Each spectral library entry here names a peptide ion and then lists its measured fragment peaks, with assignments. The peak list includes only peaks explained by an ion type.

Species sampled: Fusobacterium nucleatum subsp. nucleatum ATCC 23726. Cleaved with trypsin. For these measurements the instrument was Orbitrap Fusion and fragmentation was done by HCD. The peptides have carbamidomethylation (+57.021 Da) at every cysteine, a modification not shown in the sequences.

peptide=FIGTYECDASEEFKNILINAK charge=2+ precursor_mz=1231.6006
peak_mz 200.14; int 102; assignment y2-H2O
peak_mz 218.15; int 312; assignment y2
peak_mz 228.13; int 181; assignment internal NI
peak_mz 233.17; int 875; assignment a2
peak_mz 237.12; int 126; assignment internal TY-CO
peak_mz 261.16; int 457; assignment b2
peak_mz 265.12; int 132; assignment internal TY
peak_mz 293.11; int 227; assignment internal YE
peak_mz 315.17; int 258; assignment y3-NH3
peak_mz 318.18; int 185; assignment b3
peak_mz 332.19; int 999; assignment y3
peak_mz 341.22; int 224; assignment internal NIL
peak_mz 347.11; int 99; assignment internal CDA
peak_mz 401.22; int 258; assignment b4-H2O
peak_mz 419.23; int 146; assignment b4
peak_mz 445.28; int 534; assignment y4
peak_mz 451.19; int 211; assignment internal GTYE
peak_mz 558.36; int 519; assignment y5
peak_mz 564.27; int 117; assignment b5-H2O
peak_mz 671.45; int 167; assignment y6
peak_mz 785.49; int 319; assignment y7
peak_mz 913.58; int 191; assignment y8
peak_mz 1060.66; int 177; assignment y9
peak_mz 1189.68; int 149; assignment y10
peak_mz 1318.73; int 100; assignment y11
peak_mz 1405.76; int 226; assignment y12
peak_mz 1476.80; int 211; assignment y13
peak_mz 1591.81; int 121; assignment y14
Estimated probability: 99%

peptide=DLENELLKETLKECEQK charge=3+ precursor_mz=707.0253
peak_mz 201.12; int 999; assignment a2
peak_mz 226.08; int 57; assignment internal EN-H2O
peak_mz 229.12; int 255; assignment b2
peak_mz 244.09; int 123; assignment internal EN
peak_mz 258.15; int 95; assignment y2-NH3
peak_mz 275.17; int 58; assignment y2
peak_mz 355.13; int 50; assignment internal ENE-H2O
peak_mz 357.18; int 108; assignment internal LEN
peak_mz 358.17; int 71; assignment b3
peak_mz 373.14; int 70; assignment internal ENE
peak_mz 564.25; int 103; assignment y4
peak_mz 646.84; int 81; assignment y10^2
peak_mz 693.29; int 143; assignment y5
peak_mz 703.37; int 53; assignment y11^2
peak_mz 759.91; int 83; assignment y12^2
peak_mz 821.39; int 147; assignment y6
peak_mz 824.44; int 58; assignment y13^2
peak_mz 881.46; int 123; assignment y14^2
peak_mz 934.47; int 74; assignment y7
peak_mz 936.98; int 57; assignment y15-H2O^2
peak_mz 937.47; int 119; assignment y15-NH3^2
peak_mz 945.98; int 155; assignment y15^2
peak_mz 1035.52; int 120; assignment y8
peak_mz 1147.54; int 54; assignment y9-NH3
peak_mz 1164.56; int 150; assignment y9
peak_mz 1292.64; int 111; assignment y10
Estimated probability: 99%

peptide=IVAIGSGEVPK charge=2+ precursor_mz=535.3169
peak_mz 102.05; int 366; assignment Imm-E
peak_mz 129.10; int 569; assignment y1-H2O
peak_mz 130.09; int 176; assignment y1-NH3
peak_mz 147.11; int 441; assignment y1
peak_mz 185.16; int 999; assignment a2
peak_mz 213.16; int 699; assignment b2
peak_mz 244.17; int 547; assignment y2
peak_mz 258.14; int 210; assignment internal IGS
peak_mz 284.20; int 387; assignment b3
peak_mz 673.36; int 463; assignment y7
peak_mz 786.44; int 216; assignment y8
peak_mz 857.47; int 555; assignment y9
Estimated probability: 99%

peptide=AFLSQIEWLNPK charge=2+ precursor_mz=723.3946
peak_mz 129.10; int 79; assignment y1-H2O
peak_mz 147.11; int 100; assignment y1
peak_mz 159.09; int 113; assignment Imm-W
peak_mz 191.12; int 948; assignment a2
peak_mz 201.12; int 107; assignment internal LS
peak_mz 216.10; int 157; assignment internal SQ
peak_mz 219.11; int 999; assignment b2
peak_mz 226.16; int 72; assignment y2-H2O
peak_mz 244.17; int 572; assignment y2
peak_mz 311.17; int 112; assignment internal LSQ-H2O
peak_mz 316.13; int 81; assignment internal EW
peak_mz 329.18; int 150; assignment internal LSQ
peak_mz 332.20; int 186; assignment b3
peak_mz 341.18; int 168; assignment y3-NH3
peak_mz 358.21; int 495; assignment y3
peak_mz 414.21; int 86; assignment internal WLN
peak_mz 429.21; int 174; assignment internal IEW
peak_mz 458.23; int 90; assignment internal SQIE
peak_mz 471.29; int 191; assignment y4
peak_mz 657.37; int 322; assignment y5
peak_mz 786.42; int 399; assignment y6
peak_mz 899.51; int 354; assignment y7
peak_mz 1027.56; int 138; assignment y8
peak_mz 1097.56; int 63; assignment y9-NH3
peak_mz 1114.59; int 424; assignment y9
peak_mz 1227.68; int 114; assignment y10
Estimated probability: 99%